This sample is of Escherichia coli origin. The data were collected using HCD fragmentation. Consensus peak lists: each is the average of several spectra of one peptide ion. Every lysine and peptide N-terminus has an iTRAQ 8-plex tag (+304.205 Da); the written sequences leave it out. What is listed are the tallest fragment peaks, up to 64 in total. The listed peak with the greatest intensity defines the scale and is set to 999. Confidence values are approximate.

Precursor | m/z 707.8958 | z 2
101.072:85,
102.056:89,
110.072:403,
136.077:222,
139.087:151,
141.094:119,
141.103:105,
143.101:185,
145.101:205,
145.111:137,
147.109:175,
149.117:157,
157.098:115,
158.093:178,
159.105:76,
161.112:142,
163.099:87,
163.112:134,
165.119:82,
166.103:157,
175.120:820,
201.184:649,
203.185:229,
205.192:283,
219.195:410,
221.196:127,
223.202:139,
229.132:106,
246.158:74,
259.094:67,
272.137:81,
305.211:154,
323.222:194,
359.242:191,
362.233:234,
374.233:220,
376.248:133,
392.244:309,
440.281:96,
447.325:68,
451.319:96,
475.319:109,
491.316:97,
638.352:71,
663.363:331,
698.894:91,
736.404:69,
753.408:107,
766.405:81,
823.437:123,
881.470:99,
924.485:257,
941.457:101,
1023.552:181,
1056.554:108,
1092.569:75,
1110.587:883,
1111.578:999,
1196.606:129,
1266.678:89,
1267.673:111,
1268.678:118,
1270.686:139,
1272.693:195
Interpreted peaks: 175.120 y1 +R, 246.158 y2 +A, 359.242 y3 +L, 736.404 y6 +FTE, 823.437 y7 +S, 924.485 y8 +T, 1023.552 y9 +V, 392.244 b1 +S, 491.316 b2 +V, 1056.554 b7, 158.093 y1-NH3, 229.132 y2-NH3, 698.894 prec-H2O++, 102.056 imm(E), 305.211 whole tag
Shortlist:
1) SVTSFTELAR (0.99)
From protein: Pyruvate dehydrogenase E1 component (aceE, P0AFG8)
Residues: 758-767
Protein's organism: Escherichia coli